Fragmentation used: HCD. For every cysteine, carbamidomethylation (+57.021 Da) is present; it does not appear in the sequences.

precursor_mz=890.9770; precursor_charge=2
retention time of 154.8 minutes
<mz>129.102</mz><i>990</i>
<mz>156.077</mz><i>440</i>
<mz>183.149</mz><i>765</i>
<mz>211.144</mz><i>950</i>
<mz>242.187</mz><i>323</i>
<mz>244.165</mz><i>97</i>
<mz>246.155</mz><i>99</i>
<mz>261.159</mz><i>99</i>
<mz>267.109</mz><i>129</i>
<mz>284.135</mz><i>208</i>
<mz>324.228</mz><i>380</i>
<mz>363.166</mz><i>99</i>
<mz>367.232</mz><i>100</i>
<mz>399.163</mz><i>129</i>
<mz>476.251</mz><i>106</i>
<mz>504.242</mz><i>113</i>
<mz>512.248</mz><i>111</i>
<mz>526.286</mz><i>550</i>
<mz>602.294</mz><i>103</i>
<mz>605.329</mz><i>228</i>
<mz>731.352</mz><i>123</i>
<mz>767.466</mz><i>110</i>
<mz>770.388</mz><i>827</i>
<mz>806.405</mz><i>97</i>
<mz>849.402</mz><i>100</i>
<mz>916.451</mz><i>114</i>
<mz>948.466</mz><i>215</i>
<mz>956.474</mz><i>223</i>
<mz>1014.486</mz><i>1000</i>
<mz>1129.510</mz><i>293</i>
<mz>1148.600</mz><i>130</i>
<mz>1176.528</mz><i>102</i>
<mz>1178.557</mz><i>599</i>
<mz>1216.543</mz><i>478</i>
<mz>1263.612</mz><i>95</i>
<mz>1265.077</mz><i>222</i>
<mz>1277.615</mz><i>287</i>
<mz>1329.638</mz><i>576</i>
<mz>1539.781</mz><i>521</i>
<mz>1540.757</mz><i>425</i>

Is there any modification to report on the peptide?
Nope.

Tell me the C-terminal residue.
Histidine, H.

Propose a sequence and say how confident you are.
LKPIISDPEYLLDQH
Probability: 0.99

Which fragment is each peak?
156.077: y(1)
183.149: internal PI-28
211.144: internal PI
242.187: b(2)
267.109: y(2)-17
284.135: y(2)
324.228: internal PII
399.163: y(3)
512.248: y(4)
526.286: internal PIISD
767.466: b(7)
770.388: y(13)^2
1014.486: y(8)
1129.510: y(9)
1216.543: y(10)
1329.638: y(11)
1539.781: y(13)

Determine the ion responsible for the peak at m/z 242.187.
The ion observed at m/z 242.187 is b(2). It represents the first 2 residues (LK), charge 1+.